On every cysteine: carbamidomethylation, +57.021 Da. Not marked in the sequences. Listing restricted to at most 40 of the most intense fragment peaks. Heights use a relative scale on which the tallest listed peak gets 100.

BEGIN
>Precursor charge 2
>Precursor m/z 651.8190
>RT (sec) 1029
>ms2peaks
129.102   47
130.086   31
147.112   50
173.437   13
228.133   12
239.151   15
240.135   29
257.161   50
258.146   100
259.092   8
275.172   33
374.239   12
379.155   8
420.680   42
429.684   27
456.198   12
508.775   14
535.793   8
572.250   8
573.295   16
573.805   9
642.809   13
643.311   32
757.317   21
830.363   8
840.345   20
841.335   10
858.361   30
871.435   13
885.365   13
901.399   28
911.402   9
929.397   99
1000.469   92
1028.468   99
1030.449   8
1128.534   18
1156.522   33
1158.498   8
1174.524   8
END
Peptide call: [+42.0106]-DEERGQTAVQK, probability 0.80
Labelled peaks: 129.102 -> y1-H2O | 130.086 -> y1-NH3 | 147.112 -> y1 | 228.133 -> internal VQ | 257.161 -> y2-H2O | 258.146 -> y2-NH3 | 259.092 -> a2 | 275.172 -> y2 | 374.239 -> y3 | 379.155 -> b6^2+ | 420.680 -> b7-H2O^2+ | 429.684 -> b7^2+ | 456.198 -> b8-H2O^2+ | 508.775 -> y9^2+ | 573.295 -> y10^2+ | 642.809 -> p-H2O^2+ | 643.311 -> p-NH3^2+ | 757.317 -> b6 | 830.363 -> a7 | 840.345 -> b7-H2O | 841.335 -> b7-NH3 | 858.361 -> b7 | 901.399 -> a8 | 929.397 -> b8 | 1000.469 -> a9 | 1028.468 -> b9 | 1128.534 -> a10 | 1156.522 -> b10

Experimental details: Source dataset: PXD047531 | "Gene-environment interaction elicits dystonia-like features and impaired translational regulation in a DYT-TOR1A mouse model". The sample was obtained from Mus musculus. Sample conditions: material: cerebral cortex; treatment: naive (no nerve injury); fraction: 5. Digestion: trypsin. Mass spectrometer: Orbitrap Fusion. Fragmentation method: HCD.